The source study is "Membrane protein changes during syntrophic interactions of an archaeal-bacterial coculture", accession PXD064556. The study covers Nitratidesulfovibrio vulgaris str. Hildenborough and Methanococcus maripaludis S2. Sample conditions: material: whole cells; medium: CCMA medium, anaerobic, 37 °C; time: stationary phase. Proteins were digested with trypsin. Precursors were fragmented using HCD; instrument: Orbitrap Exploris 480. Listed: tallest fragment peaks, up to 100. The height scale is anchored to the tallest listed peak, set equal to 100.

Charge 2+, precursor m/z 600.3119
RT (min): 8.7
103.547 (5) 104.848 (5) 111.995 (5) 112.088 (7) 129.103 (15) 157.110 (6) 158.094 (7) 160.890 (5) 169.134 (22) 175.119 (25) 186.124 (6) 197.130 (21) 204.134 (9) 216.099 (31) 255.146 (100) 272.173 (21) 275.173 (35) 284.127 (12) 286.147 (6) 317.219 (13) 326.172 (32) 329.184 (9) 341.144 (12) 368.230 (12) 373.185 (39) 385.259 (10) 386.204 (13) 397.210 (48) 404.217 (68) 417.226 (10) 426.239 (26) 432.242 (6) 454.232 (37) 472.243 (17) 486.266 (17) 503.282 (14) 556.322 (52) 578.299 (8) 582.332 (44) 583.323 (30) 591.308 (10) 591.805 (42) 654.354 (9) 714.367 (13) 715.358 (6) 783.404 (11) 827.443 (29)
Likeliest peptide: RTDLPAENQR (prob. 99%)
Modifications: none; Formula: C48H82N18O18; Calculated monoisotopic mass: 1198.6054 Da; Precursor error: +3.2 ppm; Matched intensity: 35%; Cleavages seen: 6 of 9; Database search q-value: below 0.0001; Protein match: Protein HflC (DVU_0683, Q72E95); Protein's organism: Nitratidesulfovibrio vulgaris; Measured neutral mass: 1198.609 Da
Identified fragments: {"112.088": "imm R-NH3", "157.110": "y(1)-H2O", "158.094": "y(1)-NH3", "175.119": "y(1)", "286.147": "y(2)-NH3", "326.172": "internal DLP", "373.185": "b(3)", "397.210": "internal DLPA", "417.226": "y(3)", "486.266": "b(4)", "583.323": "b(5)", "591.308": "precursor-H2O²⁺", "591.805": "precursor-NH3²⁺", "654.354": "b(6)", "714.367": "y(6)", "783.404": "b(7)", "827.443": "y(7)"}